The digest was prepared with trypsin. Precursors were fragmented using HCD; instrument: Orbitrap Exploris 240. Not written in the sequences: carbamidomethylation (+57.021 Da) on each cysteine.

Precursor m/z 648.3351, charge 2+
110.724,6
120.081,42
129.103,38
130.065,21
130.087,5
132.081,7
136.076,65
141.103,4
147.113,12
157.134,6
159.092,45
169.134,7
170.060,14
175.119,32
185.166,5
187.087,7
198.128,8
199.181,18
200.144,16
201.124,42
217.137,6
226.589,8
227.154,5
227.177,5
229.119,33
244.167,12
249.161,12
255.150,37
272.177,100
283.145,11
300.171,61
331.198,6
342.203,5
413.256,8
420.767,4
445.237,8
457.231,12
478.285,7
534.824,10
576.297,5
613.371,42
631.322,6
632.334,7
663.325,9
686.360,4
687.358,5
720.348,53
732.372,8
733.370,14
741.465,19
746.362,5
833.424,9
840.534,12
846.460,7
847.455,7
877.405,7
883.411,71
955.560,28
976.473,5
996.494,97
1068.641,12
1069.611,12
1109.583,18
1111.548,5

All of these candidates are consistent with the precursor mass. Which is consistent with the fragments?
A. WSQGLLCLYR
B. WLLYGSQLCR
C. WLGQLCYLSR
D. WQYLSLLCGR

Option B. Compare the matched b and y ions: 2 for A, 9 for B, 4 for C and 2 for D.

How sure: high
Assigned peaks: imm(Y) (136.076), imm(W) (159.092), y(1) (175.119), internal LL-CO (199.181), internal LL (227.177), a(2) (272.177), b(2) (300.171), b(3) (413.256), y(4) (576.297), y(5) (663.325), y(6) (720.348), y(7) (883.411), y(8) (996.494), y(9) (1109.583)